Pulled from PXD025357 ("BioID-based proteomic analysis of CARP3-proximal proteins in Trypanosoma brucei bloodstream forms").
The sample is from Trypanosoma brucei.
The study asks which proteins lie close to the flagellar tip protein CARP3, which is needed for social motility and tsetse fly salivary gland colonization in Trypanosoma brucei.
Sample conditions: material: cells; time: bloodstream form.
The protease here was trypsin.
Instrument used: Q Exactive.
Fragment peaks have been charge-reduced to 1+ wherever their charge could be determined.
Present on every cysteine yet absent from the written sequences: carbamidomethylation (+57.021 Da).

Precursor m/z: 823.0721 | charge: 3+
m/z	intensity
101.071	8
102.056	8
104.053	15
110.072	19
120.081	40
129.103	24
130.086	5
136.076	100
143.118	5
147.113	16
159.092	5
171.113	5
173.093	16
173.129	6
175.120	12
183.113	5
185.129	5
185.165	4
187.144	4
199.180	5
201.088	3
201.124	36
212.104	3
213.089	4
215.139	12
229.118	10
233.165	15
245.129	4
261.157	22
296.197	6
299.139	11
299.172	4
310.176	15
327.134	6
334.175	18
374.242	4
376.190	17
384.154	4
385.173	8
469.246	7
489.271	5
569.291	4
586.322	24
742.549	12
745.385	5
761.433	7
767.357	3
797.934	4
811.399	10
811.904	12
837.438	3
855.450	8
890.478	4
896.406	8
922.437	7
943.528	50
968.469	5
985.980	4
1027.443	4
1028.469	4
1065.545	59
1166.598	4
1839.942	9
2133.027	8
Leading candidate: GAPAGIAERNQSAGEHGGKFVGDGGK
Reliability: 0.60
Next best: other - 0.40
Neutral mass: 2466.194 Da
Fragment assignments: 101.071: a2+ | 102.056: immonium E | 110.072: immonium H | 120.081: immonium F | 129.103: y1-H2O+ | 130.086: y1-NH3+ | 147.113: y1+ | 261.157: y3+ | 376.190: y4+ | 469.246: b10++ | 968.469: b20++ | 1065.545: b11+